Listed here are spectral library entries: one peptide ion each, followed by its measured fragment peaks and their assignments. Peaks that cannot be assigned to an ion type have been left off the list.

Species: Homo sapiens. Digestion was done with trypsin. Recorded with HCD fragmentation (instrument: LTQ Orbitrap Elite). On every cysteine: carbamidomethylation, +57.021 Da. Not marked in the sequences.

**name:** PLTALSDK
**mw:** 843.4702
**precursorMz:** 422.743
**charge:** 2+
peak_mz	Rel. Int.	ion
129.103	55.86	y1-H2O
130.087	24.32	y1-NH3
145.098	5.40	int(TA-CO)
147.113	54.35	y1
157.134	11.52	int(AL-CO)
173.093	20.14	int(TA)
183.150	100.00	a2
185.130	9.06	int(AL)
211.145	18.95	b2
262.141	14.05	y2
268.167	13.87	int(LTA-H2O)
286.179	11.11	int(LTA)
349.173	35.79	y3
462.259	17.83	y4
533.297	9.08	y5
634.344	40.04	y6
747.427	23.18	y7
How sure: very high, 99%

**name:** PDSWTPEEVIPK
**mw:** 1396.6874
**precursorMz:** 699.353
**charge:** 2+
peak_mz	Rel. Int.	ion
102.055	7.01	imm(E)
129.103	23.88	y1-H2O
130.086	8.07	y1-NH3
147.113	24.67	y1
159.092	32.52	imm(W)
185.093	27.64	a2
199.107	5.34	int(TP)
213.088	59.77	b2
226.155	8.08	y2-H2O
227.102	15.17	int(PE)
244.166	100.00	y2
274.118	6.45	int(SW)
282.108	10.08	b3-H2O
300.120	45.24	b3
356.147	49.05	int(PEE)
357.249	7.39	y3
375.167	5.16	int(SWT)
455.216	67.33	int(PEEV)
457.196	8.51	int(TPEE)
458.203	15.56	a4
468.188	5.24	b4-H2O
486.200	5.44	b4
568.298	12.95	int(PEEVI)
569.236	14.03	b5-H2O
587.246	12.06	b5
811.455	15.47	y7
912.500	7.85	y8
How sure: very high, 99%